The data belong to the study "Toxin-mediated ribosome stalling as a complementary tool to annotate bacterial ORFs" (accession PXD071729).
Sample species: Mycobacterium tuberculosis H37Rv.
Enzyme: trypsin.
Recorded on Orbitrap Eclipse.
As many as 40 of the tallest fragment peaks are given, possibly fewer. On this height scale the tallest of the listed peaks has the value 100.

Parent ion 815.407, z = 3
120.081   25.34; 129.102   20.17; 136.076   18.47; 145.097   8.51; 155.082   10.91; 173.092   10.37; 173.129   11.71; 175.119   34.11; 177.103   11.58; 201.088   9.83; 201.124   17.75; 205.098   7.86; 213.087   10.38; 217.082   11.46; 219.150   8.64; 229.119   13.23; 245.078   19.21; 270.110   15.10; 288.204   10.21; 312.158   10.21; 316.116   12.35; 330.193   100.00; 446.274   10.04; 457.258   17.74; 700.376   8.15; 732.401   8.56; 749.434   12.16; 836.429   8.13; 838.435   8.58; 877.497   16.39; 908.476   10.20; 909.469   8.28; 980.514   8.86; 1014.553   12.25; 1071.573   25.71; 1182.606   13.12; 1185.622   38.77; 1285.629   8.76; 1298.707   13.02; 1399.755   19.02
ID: ATDEAETVEVTINGHQW[+3.9949]LTGLR
Certainty: probable, 85%
Not ruled out: something unlisted, outside chance, 15%
Molecular formula: C104H166N30O38
Monoisotopic mass: 2443.1979 Da
Share of listed intensity explained: 41%
Backbone bonds with an ion: 11 of 21
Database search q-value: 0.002
Protein match: ESX-1 secretion-associated protein EspL (espL, P9WJB9)
Measured neutral mass: 2443.199 Da
Stretches of unproven order: A1-T2, D3-V10, W17-L18, T19-G20
What each peak is:
y1	175.119
y2	288.204
y4	446.274
y6	749.434
y7	877.497
y8	1014.553
y9	1071.573
y10	1185.622
y11	1298.707
y12	1399.755
y12++	700.376
b2	173.092
y6-NH3	732.401
b2-H2O	155.082
b3-H2O	270.110
a2	145.097
internal DEA	316.116